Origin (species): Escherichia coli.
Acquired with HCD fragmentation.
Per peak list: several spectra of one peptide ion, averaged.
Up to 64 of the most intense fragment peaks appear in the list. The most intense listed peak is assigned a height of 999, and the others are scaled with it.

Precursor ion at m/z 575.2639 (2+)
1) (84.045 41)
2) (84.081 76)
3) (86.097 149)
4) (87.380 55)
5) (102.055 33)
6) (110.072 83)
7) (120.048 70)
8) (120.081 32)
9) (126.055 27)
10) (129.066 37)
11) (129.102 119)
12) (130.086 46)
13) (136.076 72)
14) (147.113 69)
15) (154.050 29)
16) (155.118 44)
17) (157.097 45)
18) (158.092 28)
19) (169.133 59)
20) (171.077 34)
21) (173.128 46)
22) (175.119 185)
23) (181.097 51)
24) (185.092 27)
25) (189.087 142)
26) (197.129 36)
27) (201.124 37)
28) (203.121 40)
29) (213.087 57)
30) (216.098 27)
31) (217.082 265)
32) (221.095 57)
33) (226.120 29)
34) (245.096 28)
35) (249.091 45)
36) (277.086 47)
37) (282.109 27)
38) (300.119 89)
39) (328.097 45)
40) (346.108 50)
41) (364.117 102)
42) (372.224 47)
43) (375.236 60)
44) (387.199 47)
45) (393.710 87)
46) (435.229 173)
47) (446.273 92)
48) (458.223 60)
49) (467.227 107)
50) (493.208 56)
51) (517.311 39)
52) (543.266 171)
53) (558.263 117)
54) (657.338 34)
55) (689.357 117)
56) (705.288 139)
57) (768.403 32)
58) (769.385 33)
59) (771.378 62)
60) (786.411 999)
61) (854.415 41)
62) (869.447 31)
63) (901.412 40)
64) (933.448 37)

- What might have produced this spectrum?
  SEM(+15.99)PDGAASLR 0.99

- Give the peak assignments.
  imm. E-H2O 84.045
imm. L/I 86.097
imm. E 102.055
internal GA 129.066
y1-NH3 158.092
internal SL-CO 173.128
y1 175.119
internal PD-CO 185.092
a2 189.087
internal SL 201.124
internal PD 213.087
b2 217.082
internal M(+15.99)P 245.096
internal EM(+15.99)-CO 249.091
internal EM(+15.99) 277.086
b3-CH4SO 300.119
b3-H2O 346.108
b3 364.117
y3 375.236
y8(2+) 393.710
y9-CH4SO(2+) 435.229
y4 446.273
y9-H2O(2+) 458.223
y9(2+) 467.227
y5 517.311
prec-CH4SO(2+) 543.266
y7 689.357
y8-H2O 768.403
y8-NH3 769.385
y8 786.411
y9-CH4SO 869.447
y9 933.448

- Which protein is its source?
  N-succinylglutamate 5-semialdehyde dehydrogenase (astD, P76217), residues 121 to 131.